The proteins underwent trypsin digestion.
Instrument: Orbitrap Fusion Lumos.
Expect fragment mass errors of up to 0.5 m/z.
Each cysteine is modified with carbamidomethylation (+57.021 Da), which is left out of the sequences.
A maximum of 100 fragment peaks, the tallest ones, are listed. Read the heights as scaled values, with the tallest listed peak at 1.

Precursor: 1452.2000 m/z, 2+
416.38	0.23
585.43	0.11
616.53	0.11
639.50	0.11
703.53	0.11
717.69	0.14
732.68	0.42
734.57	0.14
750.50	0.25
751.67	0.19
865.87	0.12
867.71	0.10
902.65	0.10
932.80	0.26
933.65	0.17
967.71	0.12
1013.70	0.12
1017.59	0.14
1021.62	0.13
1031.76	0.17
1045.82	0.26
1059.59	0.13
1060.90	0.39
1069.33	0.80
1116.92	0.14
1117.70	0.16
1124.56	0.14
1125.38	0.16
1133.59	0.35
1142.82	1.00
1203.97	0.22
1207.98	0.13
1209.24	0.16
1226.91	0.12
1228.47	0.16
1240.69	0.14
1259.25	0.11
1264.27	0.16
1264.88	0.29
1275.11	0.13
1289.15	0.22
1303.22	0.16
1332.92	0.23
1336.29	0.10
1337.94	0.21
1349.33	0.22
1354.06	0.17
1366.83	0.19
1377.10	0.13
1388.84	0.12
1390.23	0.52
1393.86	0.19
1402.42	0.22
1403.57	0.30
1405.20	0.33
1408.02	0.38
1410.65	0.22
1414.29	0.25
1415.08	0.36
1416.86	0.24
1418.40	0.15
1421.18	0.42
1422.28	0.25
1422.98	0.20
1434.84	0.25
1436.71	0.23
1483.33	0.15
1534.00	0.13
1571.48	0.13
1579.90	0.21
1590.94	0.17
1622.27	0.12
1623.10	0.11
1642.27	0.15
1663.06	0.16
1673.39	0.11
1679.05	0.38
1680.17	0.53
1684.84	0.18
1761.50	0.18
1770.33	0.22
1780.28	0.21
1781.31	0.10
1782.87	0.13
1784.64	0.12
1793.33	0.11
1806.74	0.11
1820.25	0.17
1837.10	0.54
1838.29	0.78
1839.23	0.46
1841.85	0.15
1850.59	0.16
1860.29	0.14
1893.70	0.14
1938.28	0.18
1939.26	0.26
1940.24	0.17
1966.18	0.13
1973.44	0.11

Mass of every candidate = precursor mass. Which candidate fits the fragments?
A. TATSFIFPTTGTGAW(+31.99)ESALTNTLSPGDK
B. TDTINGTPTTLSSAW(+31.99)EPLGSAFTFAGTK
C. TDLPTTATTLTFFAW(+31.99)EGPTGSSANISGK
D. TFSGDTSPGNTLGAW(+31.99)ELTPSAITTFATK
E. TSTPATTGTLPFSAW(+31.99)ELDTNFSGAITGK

Choice A, TATSFIFPTTGTGAW(+31.99)ESALTNTLSPGDK. b and y ions with a match: 16 for A, 2 for B, 4 for C, 2 for D and 3 for E.

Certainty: 0.90
Peak assignments:
* 416.38 = y4
* 616.53 = y6
* 717.69 = y7
* 932.80 = y9
* 1045.82 = y10
* 1116.92 = y11
* 1203.97 = y12
* 1332.92 = y13
* 1679.05 = y16
* 1837.10 = y18
* 1938.28 = y19
* 865.87 = b8
* 1354.06 = b14
* 750.50 = b7-H2O
* 1264.88 = b13-H2O
* 933.65 = y9 isotope
* 1939.26 = y19 isotope